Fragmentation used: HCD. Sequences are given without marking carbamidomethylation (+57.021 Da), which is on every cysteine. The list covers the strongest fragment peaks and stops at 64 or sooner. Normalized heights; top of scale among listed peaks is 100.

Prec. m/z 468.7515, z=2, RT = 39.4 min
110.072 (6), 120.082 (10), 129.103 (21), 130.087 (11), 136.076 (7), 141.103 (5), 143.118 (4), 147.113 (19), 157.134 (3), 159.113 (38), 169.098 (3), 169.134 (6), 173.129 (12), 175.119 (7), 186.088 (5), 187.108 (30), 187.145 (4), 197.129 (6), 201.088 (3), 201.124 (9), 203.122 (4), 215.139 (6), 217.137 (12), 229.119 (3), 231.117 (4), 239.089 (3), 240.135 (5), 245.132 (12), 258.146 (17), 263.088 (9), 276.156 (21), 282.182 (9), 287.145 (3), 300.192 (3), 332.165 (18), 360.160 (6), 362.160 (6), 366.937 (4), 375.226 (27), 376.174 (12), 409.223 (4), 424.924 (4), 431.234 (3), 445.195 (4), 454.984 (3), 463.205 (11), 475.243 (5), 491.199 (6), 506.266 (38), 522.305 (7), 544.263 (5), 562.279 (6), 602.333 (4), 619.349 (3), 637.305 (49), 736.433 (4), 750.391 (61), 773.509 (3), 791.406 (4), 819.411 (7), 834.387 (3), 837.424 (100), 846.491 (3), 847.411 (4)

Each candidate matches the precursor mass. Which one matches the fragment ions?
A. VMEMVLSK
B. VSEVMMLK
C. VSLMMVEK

C, sequence VSLMMVEK. Matched fragment ions of the b and y series: 5 for A, 4 for B and 11 for C.

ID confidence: 0.99
Annotated peaks: {"147.11": "y1", "276.16": "y2", "375.23": "y3", "506.27": "y4", "637.31": "y5", "750.39": "y6", "837.42": "y7", "187.11": "b2", "300.19": "b3", "431.23": "b4", "562.28": "b5", "129.10": "y1-H2O", "130.09": "y1-NH3", "258.15": "y2-H2O", "819.41": "y7-H2O", "169.10": "b2-H2O", "282.18": "b3-H2O", "544.26": "b5-H2O", "159.11": "a2", "173.13": "internal-SL-CO", "201.12": "internal-SL", "203.12": "internal-MV-CO", "217.14": "internal-LM-CO", "229.12": "internal-VE", "231.12": "internal-MV", "245.13": "internal-LM", "263.09": "internal-MM", "332.17": "internal-SLM", "360.16": "internal-MVE", "362.16": "internal-MMV", "376.17": "internal-LMM", "463.21": "internal-SLMM", "475.24": "internal-LMMV", "491.20": "internal-MMVE"}